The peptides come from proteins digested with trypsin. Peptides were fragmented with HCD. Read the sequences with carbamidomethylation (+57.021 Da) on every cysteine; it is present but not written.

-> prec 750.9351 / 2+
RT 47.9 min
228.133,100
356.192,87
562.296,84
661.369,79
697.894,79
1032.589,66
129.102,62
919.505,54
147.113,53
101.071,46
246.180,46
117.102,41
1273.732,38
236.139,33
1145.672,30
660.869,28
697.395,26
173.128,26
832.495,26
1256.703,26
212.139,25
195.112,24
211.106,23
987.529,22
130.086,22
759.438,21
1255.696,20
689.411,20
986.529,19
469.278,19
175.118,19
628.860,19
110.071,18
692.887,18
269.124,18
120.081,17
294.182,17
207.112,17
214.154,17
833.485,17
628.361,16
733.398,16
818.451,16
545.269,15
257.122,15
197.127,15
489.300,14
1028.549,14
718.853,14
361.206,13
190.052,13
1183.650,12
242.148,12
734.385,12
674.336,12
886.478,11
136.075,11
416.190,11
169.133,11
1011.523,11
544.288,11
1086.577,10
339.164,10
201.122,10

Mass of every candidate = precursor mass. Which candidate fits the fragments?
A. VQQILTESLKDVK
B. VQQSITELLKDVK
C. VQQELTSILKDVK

The answer is A. For the b and y ions, the match counts are 14 for A, 9 for B and 9 for C.

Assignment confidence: 0.99
Fragment ions: 147.11 y1, 246.18 y2, 361.21 y3, 489.30 y4, 689.41 y6, 818.45 y7, 919.51 y8, 1032.59 y9, 1145.67 y10, 1273.73 y11, 228.13 b2, 356.19 b3, 469.28 b4, 1255.70 b11, 129.10 y1-H2O, 130.09 y1-NH3, 1256.70 y11-NH3, 628.36 y11-H2O++, 628.86 y11-NH3++, 692.89 y12-NH3++, 211.11 b2-NH3, 339.16 b3-NH3, 173.13 internal-SL-CO, 201.12 internal-SL, 214.15 internal-QI-CO, 242.15 internal-QI, 257.12 internal-QQ, 101.07 immonium Q